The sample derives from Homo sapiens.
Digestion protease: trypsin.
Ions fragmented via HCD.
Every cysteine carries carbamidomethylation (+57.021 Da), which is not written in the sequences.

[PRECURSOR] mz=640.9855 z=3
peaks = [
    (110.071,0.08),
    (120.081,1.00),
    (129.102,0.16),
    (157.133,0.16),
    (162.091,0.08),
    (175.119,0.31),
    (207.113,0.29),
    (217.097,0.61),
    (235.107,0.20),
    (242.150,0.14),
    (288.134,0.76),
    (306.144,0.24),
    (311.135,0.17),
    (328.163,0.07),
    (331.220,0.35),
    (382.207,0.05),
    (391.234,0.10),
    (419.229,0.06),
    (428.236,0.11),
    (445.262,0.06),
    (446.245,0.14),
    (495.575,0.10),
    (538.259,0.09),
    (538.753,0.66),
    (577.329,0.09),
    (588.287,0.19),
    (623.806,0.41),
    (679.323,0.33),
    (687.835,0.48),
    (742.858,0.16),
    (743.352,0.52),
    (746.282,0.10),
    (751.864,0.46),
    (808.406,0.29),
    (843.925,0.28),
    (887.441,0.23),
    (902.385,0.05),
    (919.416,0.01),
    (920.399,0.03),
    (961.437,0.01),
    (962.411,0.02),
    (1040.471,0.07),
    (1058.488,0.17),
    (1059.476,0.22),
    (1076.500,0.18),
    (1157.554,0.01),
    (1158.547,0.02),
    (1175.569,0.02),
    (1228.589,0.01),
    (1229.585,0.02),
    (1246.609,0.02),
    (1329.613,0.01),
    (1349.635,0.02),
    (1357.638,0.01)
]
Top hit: FSALQQAVPTESTDN(deam)RR (probable)
Modified residues: deamidation on N15
Calculated mass: 1919.9337 Da
Precursor mass error: +0.5 ppm
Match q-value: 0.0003
Species: Homo sapiens
Precursor neutral mass: 1919.935 Da
Peaks accounted for: 120.081 -> Imm-F, 175.119 -> y_1, 207.113 -> a_2, 217.097 -> b_2-H2O, 235.107 -> b_2, 242.150 -> internal-LQ, 288.134 -> b_3-H2O, 306.144 -> b_3, 328.163 -> internal-QQA, 331.220 -> y_2, 391.234 -> a_4, 419.229 -> b_4, 428.236 -> y_3-H2O, 446.245 -> y_3, 538.753 -> y_9^2+, 588.287 -> y_10^2+, 623.806 -> y_11^2+, 679.323 -> y_12-NH3^2+, 687.835 -> y_12^2+, 742.858 -> y_13-H2O^2+, 743.352 -> y_13-NH3^2+, 751.864 -> y_13^2+, 808.406 -> y_14^2+, 843.925 -> y_15^2+, 887.441 -> y_16^2+, 961.437 -> y_8-H2O, 962.411 -> y_8-NH3, 1058.488 -> y_9-H2O, 1059.476 -> y_9-NH3, 1076.500 -> y_9, 1157.554 -> y_10-H2O, 1158.547 -> y_10-NH3, 1175.569 -> y_10, 1228.589 -> y_11-H2O, 1229.585 -> y_11-NH3, 1246.609 -> y_11, 1357.638 -> y_12-NH3